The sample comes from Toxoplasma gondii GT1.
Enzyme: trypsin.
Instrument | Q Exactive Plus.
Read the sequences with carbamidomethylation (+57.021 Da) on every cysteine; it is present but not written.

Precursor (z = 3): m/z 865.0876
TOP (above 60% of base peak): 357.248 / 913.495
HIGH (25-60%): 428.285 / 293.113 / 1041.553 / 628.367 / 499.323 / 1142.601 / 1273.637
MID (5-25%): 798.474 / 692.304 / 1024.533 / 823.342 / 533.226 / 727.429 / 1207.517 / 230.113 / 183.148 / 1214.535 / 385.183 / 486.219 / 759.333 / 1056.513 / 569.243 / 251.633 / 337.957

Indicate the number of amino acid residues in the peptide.
The peptide is 23 residues long.

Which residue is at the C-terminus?
That is lysine (K).

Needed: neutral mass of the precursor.
That works out to 2592.241 Da: (m/z − 1.00728) × 3.

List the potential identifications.
YEWNVMNQAALMTQDAVEAAPIK
Reliability: firm

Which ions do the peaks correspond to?
int TQ at 230.113, b2 at 293.113, y3 at 357.248, int NQAA at 385.183, y4 at 428.285, y5 at 499.323, y6 at 628.367, b5 at 692.304, y7 at 727.429, y8 at 798.474, b6 at 823.342, y9 at 913.495, y10-NH3 at 1024.533, y10 at 1041.553, y11 at 1142.601, b10 at 1207.517, y12 at 1273.637

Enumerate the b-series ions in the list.
b2, b5, b6 and b10.